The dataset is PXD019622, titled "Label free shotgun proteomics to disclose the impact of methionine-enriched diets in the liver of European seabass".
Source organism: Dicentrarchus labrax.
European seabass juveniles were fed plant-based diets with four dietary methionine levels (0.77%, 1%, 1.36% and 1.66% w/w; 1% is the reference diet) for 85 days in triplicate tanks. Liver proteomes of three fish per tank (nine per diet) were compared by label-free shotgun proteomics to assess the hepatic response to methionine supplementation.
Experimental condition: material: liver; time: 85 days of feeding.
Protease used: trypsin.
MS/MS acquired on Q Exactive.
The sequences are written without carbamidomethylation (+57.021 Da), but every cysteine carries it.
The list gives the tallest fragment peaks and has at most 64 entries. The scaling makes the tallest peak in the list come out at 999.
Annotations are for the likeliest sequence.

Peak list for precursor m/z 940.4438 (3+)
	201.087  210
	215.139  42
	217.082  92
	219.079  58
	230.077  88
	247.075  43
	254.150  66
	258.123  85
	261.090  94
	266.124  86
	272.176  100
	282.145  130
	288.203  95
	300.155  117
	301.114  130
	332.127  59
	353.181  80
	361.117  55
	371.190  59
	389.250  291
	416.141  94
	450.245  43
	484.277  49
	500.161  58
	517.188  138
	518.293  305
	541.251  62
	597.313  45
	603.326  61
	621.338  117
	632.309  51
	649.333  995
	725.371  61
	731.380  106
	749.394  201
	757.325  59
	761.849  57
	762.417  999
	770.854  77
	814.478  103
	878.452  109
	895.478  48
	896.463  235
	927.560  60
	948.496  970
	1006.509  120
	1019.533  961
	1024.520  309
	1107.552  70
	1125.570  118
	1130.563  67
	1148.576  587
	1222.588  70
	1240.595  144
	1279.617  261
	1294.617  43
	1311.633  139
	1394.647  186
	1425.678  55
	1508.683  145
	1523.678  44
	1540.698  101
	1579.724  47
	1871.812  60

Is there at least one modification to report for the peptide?
No modifications to list.

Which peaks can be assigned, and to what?
y2 +LR (288.203); y3 +T (389.250); y4 +E (518.293); y5 +M (649.333); y6 +I (762.417); y7 +W (948.496); y8 +A (1019.533); y9 +E (1148.576); y10 +M (1279.617); y11 +D (1394.647); y12 +N (1508.683); y13 +A (1579.724); b2 +EA (201.087); b3 +V (300.155); b4 +A (371.190); b5 +L (484.277); b6 +H (621.338); b7 +Q (749.394); b8 +F (896.463); b9 +Q (1024.520); b10 +T (1125.570); b11 +D (1240.595); b12 +A (1311.633); b13 +N (1425.678); b14 +D (1540.698); b14 2+ (770.854); b17 +MEA (1871.812); y5-NH3 (632.309); y9-H2O (1130.563); b3-H2O (282.145); b4-H2O (353.181); b6-H2O (603.326); b7-H2O (731.380); b8-H2O (878.452); b9-H2O (1006.509); b10-H2O (1107.552); b11-H2O (1222.588); b12-NH3 (1294.617); b14-NH3 (1523.678); b14-H2O 2+ (761.849); internal TL (215.139); internal TD (217.082); internal DM-CO (219.079); internal ND (230.077); internal DM (247.075); internal AW (258.123); internal ME (261.090); internal HQ (266.124); internal DAN (301.114); internal MEA (332.127); internal NDM (361.117); internal DAND (416.141); internal ALHQ (450.245); internal HQFQ (541.251)

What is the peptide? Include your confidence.
EAVALHQFQTDANDMEAWIMETLR (prob. 0.99)

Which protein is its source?
Spectrin beta chain (sptbn2, A0A8C4DBY1), residues 780 to 803.

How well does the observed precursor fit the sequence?
Calculated m/z 940.4424 implies an error of +1.5 ppm.